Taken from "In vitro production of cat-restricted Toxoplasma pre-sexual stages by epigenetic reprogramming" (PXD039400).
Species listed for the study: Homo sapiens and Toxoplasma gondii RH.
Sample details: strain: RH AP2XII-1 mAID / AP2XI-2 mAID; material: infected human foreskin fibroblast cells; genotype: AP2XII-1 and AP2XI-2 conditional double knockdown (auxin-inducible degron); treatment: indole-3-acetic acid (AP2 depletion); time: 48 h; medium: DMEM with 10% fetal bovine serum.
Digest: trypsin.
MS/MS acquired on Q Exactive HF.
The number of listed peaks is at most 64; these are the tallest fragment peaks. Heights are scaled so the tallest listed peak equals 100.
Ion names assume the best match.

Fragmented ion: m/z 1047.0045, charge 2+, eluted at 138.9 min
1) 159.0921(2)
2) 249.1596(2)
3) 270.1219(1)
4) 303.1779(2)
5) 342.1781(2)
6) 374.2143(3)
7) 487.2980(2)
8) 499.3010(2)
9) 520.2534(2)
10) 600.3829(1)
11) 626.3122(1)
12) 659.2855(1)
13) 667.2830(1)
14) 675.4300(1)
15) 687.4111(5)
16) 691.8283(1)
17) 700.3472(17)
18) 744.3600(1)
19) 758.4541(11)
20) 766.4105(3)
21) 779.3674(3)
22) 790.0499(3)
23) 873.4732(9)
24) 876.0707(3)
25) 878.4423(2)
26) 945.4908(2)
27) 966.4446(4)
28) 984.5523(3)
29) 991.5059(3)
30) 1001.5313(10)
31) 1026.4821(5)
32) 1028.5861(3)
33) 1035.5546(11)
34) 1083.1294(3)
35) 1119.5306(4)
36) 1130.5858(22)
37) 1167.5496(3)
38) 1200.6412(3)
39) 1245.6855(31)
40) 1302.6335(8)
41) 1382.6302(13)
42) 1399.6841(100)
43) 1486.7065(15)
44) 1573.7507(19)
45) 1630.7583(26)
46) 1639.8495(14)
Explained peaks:
  303.1779 y3 +AGR
  374.2143 y4 +A
  487.2980 y5 +L
  600.3829 y6 +L
  687.4111 y7 +S
  758.4541 y8 +A
  873.4732 y9 +D
  1001.5313 y10 +Q
  1130.5858 y11 +E
  1302.6335 y13 +GD
  1399.6841 y14 +P
  700.3472 y14++
  1486.7065 y15 +S
  1573.7507 y16 +S
  1630.7583 y17 +G
  520.2534 b4
  1382.6302 y14-NH3
  691.8283 y14-NH3++
  249.1596 a2
  159.0921 Imm-W
Candidates, best first:
#1 IYWGSSPGDEQDASLLAAGR, firm, 99%
Molecular formula: C91H137N25O32
Bond coverage: 14 of 19
From protein: AP2 domain transcription factor AP2X-7 (BN1205_031045, V4ZAZ4)
Residues: 1388-1407
Protein's organism: Toxoplasma gondii
Precursor neutral mass: 2091.994 Da
Order not fixed by the main ion series: I1-W3, G8-D9, A18-R20